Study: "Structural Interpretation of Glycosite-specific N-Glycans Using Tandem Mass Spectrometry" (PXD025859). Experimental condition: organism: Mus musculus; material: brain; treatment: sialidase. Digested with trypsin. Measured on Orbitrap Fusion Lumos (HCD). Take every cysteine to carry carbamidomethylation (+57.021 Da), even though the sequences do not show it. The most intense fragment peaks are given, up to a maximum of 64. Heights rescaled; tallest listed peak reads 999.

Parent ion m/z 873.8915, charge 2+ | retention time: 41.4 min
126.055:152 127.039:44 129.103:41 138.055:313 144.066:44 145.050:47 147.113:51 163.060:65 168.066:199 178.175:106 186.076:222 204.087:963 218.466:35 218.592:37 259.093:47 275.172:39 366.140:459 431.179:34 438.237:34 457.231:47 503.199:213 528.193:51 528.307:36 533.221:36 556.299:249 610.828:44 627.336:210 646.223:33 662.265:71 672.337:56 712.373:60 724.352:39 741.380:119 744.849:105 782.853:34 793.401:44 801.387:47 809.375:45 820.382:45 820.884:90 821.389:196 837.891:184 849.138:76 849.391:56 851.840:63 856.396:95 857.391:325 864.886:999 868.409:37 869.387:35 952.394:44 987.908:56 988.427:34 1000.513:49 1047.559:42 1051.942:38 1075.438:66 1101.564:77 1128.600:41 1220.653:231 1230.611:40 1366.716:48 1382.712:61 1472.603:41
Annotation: y1 = 147.11, y2 = 275.17, y3 = 438.24, y5 = 672.34, y6 = 801.39, y8 = 1000.51, y9 = 1101.56, y10 = 1230.61, y12^2+ = 744.85, y13^2+ = 809.38, b2 = 259.09, b5 = 646.22, b9 = 1075.44, b12 = 1472.60, y1-H2O = 129.10, prec-H2O^2+ = 864.89
Top candidate: EEEEETKAESFYQK [98%]
PTMs: none
Elemental formula: C75H111N17O31
Error: +3.0 ppm
Matched intensity: 23%
Protein match: Microtubule-associated protein 1A (Map1a, Q9QYR6)